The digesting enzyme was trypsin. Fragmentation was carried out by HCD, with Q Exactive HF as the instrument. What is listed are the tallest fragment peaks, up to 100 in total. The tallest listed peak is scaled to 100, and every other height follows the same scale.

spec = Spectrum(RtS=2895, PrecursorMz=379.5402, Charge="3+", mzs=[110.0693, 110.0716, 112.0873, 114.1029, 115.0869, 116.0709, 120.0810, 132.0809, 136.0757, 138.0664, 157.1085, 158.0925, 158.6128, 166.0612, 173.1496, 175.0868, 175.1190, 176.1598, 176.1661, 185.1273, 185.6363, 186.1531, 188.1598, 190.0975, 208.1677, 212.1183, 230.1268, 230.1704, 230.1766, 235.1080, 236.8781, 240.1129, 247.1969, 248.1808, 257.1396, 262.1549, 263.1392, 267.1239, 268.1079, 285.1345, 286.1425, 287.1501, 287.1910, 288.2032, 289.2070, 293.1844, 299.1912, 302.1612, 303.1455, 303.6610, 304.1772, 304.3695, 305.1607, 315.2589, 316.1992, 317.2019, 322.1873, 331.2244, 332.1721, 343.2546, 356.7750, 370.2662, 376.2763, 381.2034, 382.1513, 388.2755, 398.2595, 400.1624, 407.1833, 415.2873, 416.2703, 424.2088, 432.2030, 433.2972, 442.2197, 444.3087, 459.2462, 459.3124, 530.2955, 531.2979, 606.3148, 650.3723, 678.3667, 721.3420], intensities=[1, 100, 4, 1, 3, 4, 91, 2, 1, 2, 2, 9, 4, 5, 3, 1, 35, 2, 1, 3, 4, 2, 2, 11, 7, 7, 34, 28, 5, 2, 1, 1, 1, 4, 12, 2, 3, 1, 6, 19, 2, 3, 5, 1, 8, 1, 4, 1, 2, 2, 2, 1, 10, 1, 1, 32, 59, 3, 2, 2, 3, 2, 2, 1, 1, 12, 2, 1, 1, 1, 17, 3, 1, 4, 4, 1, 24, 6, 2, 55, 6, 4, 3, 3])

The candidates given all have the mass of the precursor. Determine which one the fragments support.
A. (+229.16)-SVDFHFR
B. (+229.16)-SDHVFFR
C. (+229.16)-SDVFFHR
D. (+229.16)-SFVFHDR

A = (+229.16)-SVDFHFR.

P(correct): 99%
Fragment ions: 110.0716 = immonium H, 112.0873 = immonium R-NH3, 120.0810 = immonium F, 157.1085 = y1-H2O, 158.0925 = y1-NH3, 175.1190 = y1, 230.1268 = y3 2+, 230.1704 = cleaved tag, 257.1396 = int. FH-CO, 285.1345 = int. FH, 289.2070 = a1, 303.6610 = y4 2+, 304.1772 = y2-H2O, 305.1607 = y2-NH3, 317.2019 = b1, 322.1873 = y2, 388.2755 = a2, 398.2595 = b2-H2O, 400.1624 = int. DFH, 416.2703 = b2, 432.2030 = int. FHF, 442.2197 = y3-NH3, 459.2462 = y3, 531.2979 = b3, 606.3148 = y4, 650.3723 = a4, 678.3667 = b4, 721.3420 = y5